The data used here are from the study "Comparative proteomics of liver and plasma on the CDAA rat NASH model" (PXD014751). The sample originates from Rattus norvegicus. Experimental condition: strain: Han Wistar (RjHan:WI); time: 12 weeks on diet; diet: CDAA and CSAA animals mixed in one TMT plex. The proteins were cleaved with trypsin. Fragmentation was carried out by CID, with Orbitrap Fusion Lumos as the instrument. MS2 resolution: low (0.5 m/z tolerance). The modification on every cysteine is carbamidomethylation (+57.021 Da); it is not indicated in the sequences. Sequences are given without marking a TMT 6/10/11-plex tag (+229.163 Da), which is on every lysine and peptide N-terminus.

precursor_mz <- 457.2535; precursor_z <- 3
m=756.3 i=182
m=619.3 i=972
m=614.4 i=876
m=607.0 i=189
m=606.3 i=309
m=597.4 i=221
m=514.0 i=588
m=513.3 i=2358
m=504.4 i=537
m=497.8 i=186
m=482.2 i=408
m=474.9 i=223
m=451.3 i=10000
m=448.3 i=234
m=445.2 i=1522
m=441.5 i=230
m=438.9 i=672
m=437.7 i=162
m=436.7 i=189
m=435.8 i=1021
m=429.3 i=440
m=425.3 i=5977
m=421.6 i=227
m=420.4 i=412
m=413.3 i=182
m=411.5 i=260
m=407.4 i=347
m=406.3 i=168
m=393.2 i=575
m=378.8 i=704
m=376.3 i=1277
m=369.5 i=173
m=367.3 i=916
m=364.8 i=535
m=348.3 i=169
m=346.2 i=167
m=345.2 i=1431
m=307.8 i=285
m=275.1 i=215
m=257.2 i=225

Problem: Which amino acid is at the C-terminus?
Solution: K, lysine.

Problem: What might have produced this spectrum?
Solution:
* DHHHTHK - 99%

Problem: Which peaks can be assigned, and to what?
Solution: 451.3 prec-H2O 3+, 513.3 y2 or y6 2+, 445.2 y5 2+, 345.2 b1, 376.3 y1, 435.8 y5-H2O 2+, 619.3 b3, 367.3 y4-H2O 2+, 614.4 y3, 378.8 b4 2+, 429.3 b5 2+, 482.2 b2, 307.8 y3 2+, 257.2 y2 2+, 597.4 y3-NH3

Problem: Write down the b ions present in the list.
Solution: b1, b2, b3, b4 and b5.

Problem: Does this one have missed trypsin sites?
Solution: None.

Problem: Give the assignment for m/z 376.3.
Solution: The signal at m/z 376.3 corresponds to y1, namely the last residue (K), charge 1+.